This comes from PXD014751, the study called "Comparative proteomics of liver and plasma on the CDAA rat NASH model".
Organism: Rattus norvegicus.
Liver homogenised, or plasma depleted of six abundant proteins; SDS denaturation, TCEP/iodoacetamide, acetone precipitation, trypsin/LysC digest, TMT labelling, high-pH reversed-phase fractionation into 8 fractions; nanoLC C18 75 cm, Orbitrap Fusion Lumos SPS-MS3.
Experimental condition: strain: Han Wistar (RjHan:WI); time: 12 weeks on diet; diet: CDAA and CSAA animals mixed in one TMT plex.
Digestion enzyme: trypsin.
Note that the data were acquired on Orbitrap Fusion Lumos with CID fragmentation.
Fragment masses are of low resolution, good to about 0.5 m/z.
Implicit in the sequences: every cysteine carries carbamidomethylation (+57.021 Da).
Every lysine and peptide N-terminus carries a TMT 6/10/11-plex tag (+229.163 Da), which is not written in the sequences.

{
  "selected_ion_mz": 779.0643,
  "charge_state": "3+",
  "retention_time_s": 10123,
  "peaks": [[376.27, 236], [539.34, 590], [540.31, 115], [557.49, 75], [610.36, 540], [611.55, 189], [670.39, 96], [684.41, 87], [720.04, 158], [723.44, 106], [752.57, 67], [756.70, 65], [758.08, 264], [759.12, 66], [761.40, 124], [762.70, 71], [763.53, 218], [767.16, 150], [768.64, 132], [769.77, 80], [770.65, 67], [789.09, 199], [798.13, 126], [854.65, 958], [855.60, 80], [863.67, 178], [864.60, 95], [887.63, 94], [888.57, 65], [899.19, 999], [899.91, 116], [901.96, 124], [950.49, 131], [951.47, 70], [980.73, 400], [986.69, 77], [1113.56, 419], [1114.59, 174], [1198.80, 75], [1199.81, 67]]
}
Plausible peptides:
1. DSENFQYPVESSLAYK [fairly confident]
Formula: C100[13C]8H161N21[15N]2O34 | Theoretical neutral mass: 2334.1785 Da | Share of listed intensity explained: 72% | Bond coverage: 8 of 15 | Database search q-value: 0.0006 | Protein: NAD(P)H dehydrogenase [quinone] 1 (Nqo1, P05982) | Stretches of unproven order: D1-Q6, P8-E10
Explained peaks: 376.27: y1, 539.34: y2, 540.31: y2 M+1, 610.36: y3, 611.55: y3 M+1, 684.41: y10-H2O^2+, 720.04: b10^2+, 723.44: y4, 763.53: b11^2+, 798.13: b12-H2O^2+, 854.65: b13-H2O^2+, 863.67: b13^2+, 899.19: b14^2+, 950.49: b6, 951.47: b6 M+1, 980.73: b15^2+, 1113.56: b7, 1114.59: b7 M+1